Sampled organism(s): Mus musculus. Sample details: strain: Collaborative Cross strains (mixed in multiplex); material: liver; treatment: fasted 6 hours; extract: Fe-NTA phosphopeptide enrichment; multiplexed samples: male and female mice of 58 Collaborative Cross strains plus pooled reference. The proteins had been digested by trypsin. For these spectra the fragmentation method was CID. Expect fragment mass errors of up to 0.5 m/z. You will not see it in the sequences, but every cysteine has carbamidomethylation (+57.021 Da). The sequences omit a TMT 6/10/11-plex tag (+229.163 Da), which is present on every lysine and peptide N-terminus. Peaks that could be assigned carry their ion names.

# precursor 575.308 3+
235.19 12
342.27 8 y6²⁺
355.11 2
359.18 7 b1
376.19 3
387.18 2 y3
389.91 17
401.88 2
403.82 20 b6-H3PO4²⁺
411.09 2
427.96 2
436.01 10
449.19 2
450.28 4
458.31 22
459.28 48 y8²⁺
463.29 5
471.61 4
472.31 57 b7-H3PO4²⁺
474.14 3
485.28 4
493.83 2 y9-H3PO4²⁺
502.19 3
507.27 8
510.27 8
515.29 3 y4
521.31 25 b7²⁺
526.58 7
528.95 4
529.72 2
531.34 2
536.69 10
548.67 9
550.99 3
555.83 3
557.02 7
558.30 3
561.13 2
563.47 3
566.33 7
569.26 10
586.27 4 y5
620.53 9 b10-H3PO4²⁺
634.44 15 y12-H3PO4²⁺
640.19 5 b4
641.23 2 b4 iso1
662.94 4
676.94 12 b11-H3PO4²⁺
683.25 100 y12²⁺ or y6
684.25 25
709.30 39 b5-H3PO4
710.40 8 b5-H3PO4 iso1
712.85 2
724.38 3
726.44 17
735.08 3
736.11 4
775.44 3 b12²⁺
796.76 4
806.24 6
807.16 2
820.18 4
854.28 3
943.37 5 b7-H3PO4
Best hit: EPLAS[Phospho]PHPAQLVR 99%
Modifications: phosphorylation on S5; Elemental formula: C71[13C]4H124N20[15N]O23P; Monoisotopic mass: 1722.9021 Da; Cleavages seen: 8 of 12; Taxon: Mus musculus; Neutral mass: 1722.902 Da; Order not shown by the fragments: P2-A4, P6-H7, L11-V12